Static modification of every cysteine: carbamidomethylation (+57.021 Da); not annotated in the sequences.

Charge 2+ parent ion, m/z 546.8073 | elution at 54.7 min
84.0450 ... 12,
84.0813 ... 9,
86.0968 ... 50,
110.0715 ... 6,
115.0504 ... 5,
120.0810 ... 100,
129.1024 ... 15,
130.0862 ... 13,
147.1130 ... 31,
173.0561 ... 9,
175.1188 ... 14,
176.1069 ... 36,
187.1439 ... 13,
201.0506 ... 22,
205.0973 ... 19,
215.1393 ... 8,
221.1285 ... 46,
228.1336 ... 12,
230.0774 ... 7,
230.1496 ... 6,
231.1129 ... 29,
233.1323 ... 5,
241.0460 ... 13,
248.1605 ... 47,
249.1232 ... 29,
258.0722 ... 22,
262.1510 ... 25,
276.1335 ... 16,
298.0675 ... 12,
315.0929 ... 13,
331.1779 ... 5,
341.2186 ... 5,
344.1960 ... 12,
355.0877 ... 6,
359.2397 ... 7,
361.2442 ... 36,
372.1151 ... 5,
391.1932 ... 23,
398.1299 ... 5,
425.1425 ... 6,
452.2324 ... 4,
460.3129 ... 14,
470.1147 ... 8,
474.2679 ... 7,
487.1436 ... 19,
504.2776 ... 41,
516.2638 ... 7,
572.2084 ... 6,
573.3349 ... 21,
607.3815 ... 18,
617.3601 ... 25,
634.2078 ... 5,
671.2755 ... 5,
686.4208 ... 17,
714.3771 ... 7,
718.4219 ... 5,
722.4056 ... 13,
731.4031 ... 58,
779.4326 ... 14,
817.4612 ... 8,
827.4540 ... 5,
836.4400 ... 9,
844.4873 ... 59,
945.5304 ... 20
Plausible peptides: {"FTLNLLESR": "99%"}
Mods: none
Elemental formula: C49H81N13O15
Theoretical neutral mass: 1091.5975 Da
Error: +2.3 ppm
Backbone bonds with an ion: 8 of 8
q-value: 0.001
Stretches of unproven order: none
Peak identities: [(175.12, "y(1) +R"), (262.15, "y(2) +S"), (391.19, "y(3) +E"), (504.28, "y(4) +L"), (617.36, "y(5) +L"), (731.40, "y(6) +N"), (844.49, "y(7) +L"), (945.53, "y(8) +T"), (249.12, "b(2) +FT"), (714.38, "y(6)-NH3"), (827.45, "y(7)-NH3"), (231.11, "b(2)-H2O"), (344.20, "b(3)-H2O"), (221.13, "a(2)"), (187.14, "int TL-CO"), (215.14, "int TL"), (228.13, "int LN"), (341.22, "int LNL"), (84.05, "immonium E-H2O"), (86.10, "immonium L/I"), (120.08, "immonium F")]

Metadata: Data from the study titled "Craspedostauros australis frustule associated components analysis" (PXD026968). The sample under study is from Craspedostauros australis. Digestion of the proteins employed trypsin. Acquisition instrument: Q Exactive HF.